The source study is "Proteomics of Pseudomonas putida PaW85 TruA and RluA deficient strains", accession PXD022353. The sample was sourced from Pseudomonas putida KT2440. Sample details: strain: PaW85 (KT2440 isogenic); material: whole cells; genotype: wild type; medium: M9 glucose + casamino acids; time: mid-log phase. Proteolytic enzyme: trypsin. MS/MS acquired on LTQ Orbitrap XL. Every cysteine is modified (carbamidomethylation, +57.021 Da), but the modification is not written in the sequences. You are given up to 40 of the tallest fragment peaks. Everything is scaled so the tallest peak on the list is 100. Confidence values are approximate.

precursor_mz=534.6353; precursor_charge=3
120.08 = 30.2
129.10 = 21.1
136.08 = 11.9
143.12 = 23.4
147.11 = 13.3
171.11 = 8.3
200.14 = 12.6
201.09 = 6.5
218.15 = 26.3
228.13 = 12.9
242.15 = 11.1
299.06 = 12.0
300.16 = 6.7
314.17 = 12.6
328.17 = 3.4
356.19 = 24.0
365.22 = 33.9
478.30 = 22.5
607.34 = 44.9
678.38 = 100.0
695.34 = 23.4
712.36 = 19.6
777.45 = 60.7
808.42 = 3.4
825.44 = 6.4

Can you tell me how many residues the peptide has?
Residues: 15.

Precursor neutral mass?
1600.884 Da; that is (m/z − 1.00728) times 3.

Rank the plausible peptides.
IQNLEGGIVAEIFAK (firm)

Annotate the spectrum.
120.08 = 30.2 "imm F"
129.10 = 21.1 "y1-H2O"
136.08 = 11.9 "?"
143.12 = 23.4 "internal-GI-CO"
147.11 = 13.3 "y1"
171.11 = 8.3 "internal-GI"
200.14 = 12.6 "y2-H2O"
201.09 = 6.5 "internal-AE"
218.15 = 26.3 "y2"
228.13 = 12.9 "internal-NL"
242.15 = 11.1 "b2"
299.06 = 12.0 "?"
300.16 = 6.7 "?"
314.17 = 12.6 "internal-AEI"
328.17 = 3.4 "?"
356.19 = 24.0 "b3"
365.22 = 33.9 "y3"
478.30 = 22.5 "y4"
607.34 = 44.9 "y5"
678.38 = 100.0 "y6"
695.34 = 23.4 "b7-NH3"
712.36 = 19.6 "b7"
777.45 = 60.7 "y7"
808.42 = 3.4 "b8-NH3"
825.44 = 6.4 "b8"

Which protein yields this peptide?
Membrane fusion protein (MFP) family protein (PP_0166, Q88RG4), residues 86 to 100.

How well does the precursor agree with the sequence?
The calculated m/z equals 534.6348; accordingly, the error equals +1.0 ppm.

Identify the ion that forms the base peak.
You are looking at y6 at m/z 678.38, which corresponds to the last 6 residues (AEIFAK), charge 1+.